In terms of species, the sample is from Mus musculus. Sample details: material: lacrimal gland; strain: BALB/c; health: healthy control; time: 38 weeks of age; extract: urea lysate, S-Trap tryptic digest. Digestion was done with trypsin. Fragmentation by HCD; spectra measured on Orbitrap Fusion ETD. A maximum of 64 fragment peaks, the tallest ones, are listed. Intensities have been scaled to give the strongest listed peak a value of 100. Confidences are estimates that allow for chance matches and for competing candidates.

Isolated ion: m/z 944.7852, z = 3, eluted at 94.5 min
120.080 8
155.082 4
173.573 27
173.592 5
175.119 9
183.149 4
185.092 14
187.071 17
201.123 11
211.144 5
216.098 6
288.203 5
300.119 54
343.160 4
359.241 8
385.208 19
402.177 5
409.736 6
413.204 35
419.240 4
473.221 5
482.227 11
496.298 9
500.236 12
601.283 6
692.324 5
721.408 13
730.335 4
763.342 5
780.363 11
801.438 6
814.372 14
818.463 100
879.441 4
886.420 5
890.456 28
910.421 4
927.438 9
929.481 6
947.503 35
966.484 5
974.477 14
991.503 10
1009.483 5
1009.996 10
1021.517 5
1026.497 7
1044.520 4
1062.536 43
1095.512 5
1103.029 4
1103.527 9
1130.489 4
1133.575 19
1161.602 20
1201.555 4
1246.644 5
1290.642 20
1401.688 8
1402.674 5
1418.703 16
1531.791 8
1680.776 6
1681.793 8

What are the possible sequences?
(ac)-AADISQWAGPLC(mmts)LQEVDEPPQHALR (prob. 0.99)

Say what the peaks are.
175.12 → y1
288.20 → y2
359.24 → y3
496.30 → y4
721.41 → y6
818.46 → y7
409.74 → y7^2+
947.50 → y8
1062.54 → y9
1161.60 → y10
1290.64 → y11
1418.70 → y12
1531.79 → y13
1680.78 → y14
974.48 → y17^2+
1010.00 → y18^2+
1103.03 → y19^2+
185.09 → b2
300.12 → b3
413.20 → b4
500.24 → b5
814.37 → b7
801.44 → y7-17
1044.52 → y9-18
1401.69 → y12-17
482.23 → b5-18
385.21 → a4
155.08 → internal GP
183.15 → internal PL-28
187.07 → internal AD
201.12 → internal IS
211.14 → internal PL
216.10 → internal SQ
402.18 → internal SQW
601.28 → internal PLC(mmts)LQ
1103.53 → y19^2+ isotope
1681.79 → y14 isotope